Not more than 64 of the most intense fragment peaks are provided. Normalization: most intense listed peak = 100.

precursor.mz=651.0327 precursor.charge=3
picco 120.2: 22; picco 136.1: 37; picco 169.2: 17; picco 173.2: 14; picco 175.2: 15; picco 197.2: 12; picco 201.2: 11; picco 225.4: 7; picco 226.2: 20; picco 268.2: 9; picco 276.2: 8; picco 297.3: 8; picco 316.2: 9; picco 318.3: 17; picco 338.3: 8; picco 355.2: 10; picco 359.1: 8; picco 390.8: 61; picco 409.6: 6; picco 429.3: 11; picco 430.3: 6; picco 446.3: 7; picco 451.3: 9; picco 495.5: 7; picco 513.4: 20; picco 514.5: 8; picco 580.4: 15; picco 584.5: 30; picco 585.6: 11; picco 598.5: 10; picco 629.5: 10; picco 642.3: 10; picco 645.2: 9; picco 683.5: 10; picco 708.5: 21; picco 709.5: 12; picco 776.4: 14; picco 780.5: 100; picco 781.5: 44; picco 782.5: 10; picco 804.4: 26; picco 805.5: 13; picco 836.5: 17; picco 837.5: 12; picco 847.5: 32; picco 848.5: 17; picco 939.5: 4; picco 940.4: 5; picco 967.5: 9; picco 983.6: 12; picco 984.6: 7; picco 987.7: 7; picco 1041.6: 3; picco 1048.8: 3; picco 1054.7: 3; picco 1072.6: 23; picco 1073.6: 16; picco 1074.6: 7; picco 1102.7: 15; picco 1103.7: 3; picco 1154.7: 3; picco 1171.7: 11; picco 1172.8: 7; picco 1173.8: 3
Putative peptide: SPSPFLFAPQVPVAPLQR, probability 0.99
PTMs: none
Molecular formula: C93H143N23O23
Calculated monoisotopic mass: 1950.0727 Da
Share of listed intensity explained: 50%
Backbone bonds with an ion: 9 of 17
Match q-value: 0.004
Labelled peaks:
175.2 → y1
513.4 → y4
584.5 → y5
683.5 → y6
780.5 → y7
390.8 → y7^2
629.5 → b6
776.4 → b7
847.5 → b8
1072.6 → b10
1171.7 → b11
1154.7 → b11-17
645.2 → p-18^3
120.2 → imm F
514.5 → y4 isotope
585.6 → y5 isotope
781.5 → y7 isotope
848.5 → b8 isotope
1073.6 → b10 isotope
1172.8 → b11 isotope

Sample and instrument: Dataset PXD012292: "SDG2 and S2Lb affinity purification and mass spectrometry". The sample was prepared from Arabidopsis thaliana. Anti-GFP or anti-MYC trap immunoprecipitation from 10-day-old seedlings in modified RIPA buffer; single SDS-PAGE gel slice, in-gel trypsin/LysC digestion; nanoLC C18 100-min gradient on Orbitrap Fusion, HCD MS/MS in ion trap. Experimental condition: material: seedlings; time: 10 days old. Proteins were proteolysed with trypsin. Acquired on Orbitrap Fusion. Fragments were measured at unit resolution, so match them within 0.5 m/z.